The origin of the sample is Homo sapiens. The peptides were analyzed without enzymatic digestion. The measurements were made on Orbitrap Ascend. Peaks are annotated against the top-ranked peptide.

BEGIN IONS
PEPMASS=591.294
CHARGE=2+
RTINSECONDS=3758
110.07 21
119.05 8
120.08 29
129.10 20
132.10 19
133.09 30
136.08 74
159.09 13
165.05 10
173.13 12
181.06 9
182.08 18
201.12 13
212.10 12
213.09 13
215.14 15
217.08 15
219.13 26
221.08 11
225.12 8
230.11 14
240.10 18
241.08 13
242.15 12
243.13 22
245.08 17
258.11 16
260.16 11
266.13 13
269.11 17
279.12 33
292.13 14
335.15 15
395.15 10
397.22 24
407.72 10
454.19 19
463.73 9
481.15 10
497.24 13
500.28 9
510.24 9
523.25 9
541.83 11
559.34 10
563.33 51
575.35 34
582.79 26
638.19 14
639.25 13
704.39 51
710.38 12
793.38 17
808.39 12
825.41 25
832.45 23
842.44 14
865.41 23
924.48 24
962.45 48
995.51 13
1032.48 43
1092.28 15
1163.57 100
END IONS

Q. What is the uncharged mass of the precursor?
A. 1180.573 Da, from (m/z − 1.00728) × 2.

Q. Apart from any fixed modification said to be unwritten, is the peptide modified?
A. No, none to report.

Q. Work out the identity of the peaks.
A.
y1 132.10
y2 260.16
y3 397.22
y6 710.38
y7 825.41
y8 924.48
b2 258.11
y2-H2O 242.15
y2-NH3 243.13
y7-NH3 808.39
b2-H2O 240.10
b2-NH3 241.08
b4-H2O 454.19
b9-H2O 1032.48
a2 230.11
precursor-NH3++ 582.79
imm(H) 110.07

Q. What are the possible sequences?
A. QEVDEAIHQL
Probability: 0.99
Also possible: nothing close